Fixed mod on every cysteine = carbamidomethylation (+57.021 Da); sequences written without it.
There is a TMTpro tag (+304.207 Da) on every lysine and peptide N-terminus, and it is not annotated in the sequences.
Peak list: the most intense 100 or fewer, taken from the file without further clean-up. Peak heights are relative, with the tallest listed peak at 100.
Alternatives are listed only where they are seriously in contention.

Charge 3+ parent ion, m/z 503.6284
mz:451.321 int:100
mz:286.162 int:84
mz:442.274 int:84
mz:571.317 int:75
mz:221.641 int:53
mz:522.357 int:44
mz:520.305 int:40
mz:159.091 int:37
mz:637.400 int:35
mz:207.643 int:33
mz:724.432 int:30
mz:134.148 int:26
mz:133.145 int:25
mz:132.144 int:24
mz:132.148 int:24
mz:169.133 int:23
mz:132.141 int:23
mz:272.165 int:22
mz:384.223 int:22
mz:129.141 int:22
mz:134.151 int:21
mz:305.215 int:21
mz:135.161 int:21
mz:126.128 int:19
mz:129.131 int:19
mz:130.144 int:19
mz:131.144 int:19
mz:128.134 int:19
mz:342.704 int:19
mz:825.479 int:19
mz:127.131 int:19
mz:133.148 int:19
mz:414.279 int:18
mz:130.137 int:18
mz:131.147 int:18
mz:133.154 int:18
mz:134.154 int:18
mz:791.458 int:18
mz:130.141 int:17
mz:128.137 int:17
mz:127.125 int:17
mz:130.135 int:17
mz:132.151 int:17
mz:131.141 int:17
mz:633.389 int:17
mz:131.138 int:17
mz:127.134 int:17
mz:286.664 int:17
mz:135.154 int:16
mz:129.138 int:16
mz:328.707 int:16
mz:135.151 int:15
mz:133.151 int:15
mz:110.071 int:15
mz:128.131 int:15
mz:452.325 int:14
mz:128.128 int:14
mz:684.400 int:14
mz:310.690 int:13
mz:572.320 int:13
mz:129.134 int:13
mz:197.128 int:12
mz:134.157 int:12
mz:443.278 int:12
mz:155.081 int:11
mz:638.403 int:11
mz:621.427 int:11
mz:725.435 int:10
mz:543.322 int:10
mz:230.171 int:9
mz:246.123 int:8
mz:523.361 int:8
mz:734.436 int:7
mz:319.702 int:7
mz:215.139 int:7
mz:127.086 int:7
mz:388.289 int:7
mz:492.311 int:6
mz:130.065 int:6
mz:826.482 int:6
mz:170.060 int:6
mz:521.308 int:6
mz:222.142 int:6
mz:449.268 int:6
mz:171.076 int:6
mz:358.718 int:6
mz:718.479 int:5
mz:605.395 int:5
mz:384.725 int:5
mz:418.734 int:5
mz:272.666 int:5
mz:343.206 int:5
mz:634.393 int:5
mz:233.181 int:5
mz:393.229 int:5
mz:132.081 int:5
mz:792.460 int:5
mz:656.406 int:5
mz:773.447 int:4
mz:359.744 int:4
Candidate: HELTSWK
Match probability: 0.99
PTMs: only the fixed ones; Molecular formula: C57[13C]14H111N13[15N]4O18; Theoretical neutral mass: 1507.8644 Da; Precursor mass error: -0.7 ppm; Cleavages seen: 6 of 6; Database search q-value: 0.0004; Protein: Cotranscriptional regulator ARB2A (ARB2A, Q8WUF8); Protein positions: 374-380; Taxon: Homo sapiens
Annotation: Imm-H 110.071; reporter 126.128; reporter 127.125; reporter 127.131; reporter 127.134; reporter 128.128; reporter 128.131; reporter 128.134; reporter 128.137; reporter 129.131; reporter 129.134; reporter 129.138; reporter 129.141; reporter 130.135; reporter 130.137; reporter 130.141; reporter 130.144; reporter 131.138; reporter 131.141; reporter 131.144; reporter 131.147; reporter 132.141; reporter 132.144; reporter 132.148; reporter 132.151; reporter 133.145; reporter 133.148; reporter 133.151; reporter 133.154; reporter 134.148; reporter 134.151; reporter 134.154; reporter 134.157; reporter 135.151; reporter 135.154; reporter 135.161; Imm-W 159.091; internal LT-H2O 197.128; internal LT 215.139; b1^2+ 221.641; b1^2+ isotope 222.142; b2^2+ 286.162; b2^2+ isotope 286.664; tag ion 305.215; y2-NH3^2+ 310.690; b3^2+ 342.704; b3^2+ isotope 343.206; b4-H2O^2+ 384.223; b4-H2O^2+ isotope 384.725; b4^2+ 393.229; a1 414.279; b1 442.274; b1 isotope 443.278; y1 451.321; y1 isotope 452.325; a2 543.322; b2 571.317; b2 isotope 572.320; y2 637.400; y2 isotope 638.403; a3 656.406; b3 684.400; y3 724.432; y3 isotope 725.435; y4 825.479; y4 isotope 826.482

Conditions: The origin of the sample is Homo sapiens. Experimental condition: material: cells. Protease used: trypsin. Fragment ions were generated by HCD.